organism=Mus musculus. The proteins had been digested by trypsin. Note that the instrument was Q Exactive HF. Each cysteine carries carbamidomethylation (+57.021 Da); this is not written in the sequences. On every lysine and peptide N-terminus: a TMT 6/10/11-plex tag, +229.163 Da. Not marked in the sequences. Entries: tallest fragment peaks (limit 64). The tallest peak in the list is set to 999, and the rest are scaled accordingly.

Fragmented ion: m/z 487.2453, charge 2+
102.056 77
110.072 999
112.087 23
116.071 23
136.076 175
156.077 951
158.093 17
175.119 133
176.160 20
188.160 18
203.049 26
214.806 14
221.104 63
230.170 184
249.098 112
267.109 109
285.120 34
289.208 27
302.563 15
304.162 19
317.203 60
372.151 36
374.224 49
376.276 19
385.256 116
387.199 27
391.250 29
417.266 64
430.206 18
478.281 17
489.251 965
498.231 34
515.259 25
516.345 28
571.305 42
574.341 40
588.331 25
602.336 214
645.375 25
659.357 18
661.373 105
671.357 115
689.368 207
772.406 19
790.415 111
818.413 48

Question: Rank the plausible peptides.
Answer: SGDISEH
Probability: 0.99

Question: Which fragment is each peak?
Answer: 102.056 is imm. E | 110.072 is imm. H | 156.077 is y1 | 230.170 is whole tag | 267.109 is y2-H2O | 285.120 is y2 | 289.208 is a1 | 317.203 is b1 | 372.151 is y3 | 374.224 is b2 | 489.251 is b3 | 574.341 is a4 | 602.336 is b4 | 661.373 is a5 | 671.357 is b5-H2O | 689.368 is b5 | 790.415 is a6 | 818.413 is b6

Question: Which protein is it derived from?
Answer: Transcription factor A, mitochondrial (Tfam, P40630), residues 237 to 243.